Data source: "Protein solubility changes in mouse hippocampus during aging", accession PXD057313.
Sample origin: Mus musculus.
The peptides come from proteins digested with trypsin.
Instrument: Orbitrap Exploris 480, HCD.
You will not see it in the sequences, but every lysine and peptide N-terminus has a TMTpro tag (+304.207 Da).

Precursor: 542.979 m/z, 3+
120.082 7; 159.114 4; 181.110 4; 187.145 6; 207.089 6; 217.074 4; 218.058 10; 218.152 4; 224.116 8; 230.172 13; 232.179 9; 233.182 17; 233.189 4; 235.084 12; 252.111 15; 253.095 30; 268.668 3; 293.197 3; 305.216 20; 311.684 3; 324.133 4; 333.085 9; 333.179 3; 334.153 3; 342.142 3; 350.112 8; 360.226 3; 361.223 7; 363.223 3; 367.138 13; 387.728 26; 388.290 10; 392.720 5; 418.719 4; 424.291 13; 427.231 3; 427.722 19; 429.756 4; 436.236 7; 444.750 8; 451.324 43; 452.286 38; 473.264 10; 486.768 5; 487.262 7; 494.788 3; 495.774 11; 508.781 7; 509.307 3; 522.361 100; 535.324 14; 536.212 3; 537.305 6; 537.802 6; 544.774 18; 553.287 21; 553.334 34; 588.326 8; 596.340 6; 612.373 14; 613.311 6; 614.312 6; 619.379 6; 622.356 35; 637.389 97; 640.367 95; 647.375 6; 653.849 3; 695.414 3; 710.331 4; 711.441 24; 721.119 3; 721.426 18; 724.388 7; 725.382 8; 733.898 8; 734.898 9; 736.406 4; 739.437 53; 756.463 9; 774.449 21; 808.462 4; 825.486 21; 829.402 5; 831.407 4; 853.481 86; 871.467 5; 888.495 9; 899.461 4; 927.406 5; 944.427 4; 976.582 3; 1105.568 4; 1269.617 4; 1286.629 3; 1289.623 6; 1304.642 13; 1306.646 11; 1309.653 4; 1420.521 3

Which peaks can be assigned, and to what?
y1 = 451.324, y2 = 522.361, y3 = 637.389, y4 = 774.449, y4++ = 387.728, y5 = 888.495, y5++ = 444.750, y7++ = 537.802, y8++ = 588.326, b1 = 452.286, b2 = 553.334, b3 = 640.367, b4 = 739.437, b5 = 853.481, b6++ = 495.774, b7 = 1105.568, b7++ = 553.287, y3-H2O = 619.379, y5-NH3 = 871.467, y5-NH3++ = 436.236, b2-H2O = 535.324, b3-H2O = 622.356, b4-H2O = 721.426, b6-H2O++ = 486.768, b6-NH3++ = 487.262, b7-NH3++ = 544.774, a1 = 424.291, a3 = 612.373, a4 = 711.441, a5 = 825.486, prec-NH3+++ = 537.305, int(NH-CO) = 224.116, int(NH) = 252.111, int(HD) = 253.095, int(HDA) = 324.133, int(NHD) = 367.138, imm. F = 120.082, intact tag = 305.216

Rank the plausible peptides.
FTSVNHDAK
Certainty: very strong

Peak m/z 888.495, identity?
m/z 888.495: y5, the last 5 residues (NHDAK), charge 1+.

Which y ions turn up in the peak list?
y1, y2, y3, y4, y5, y7 and y8.

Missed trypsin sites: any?
Count: 0.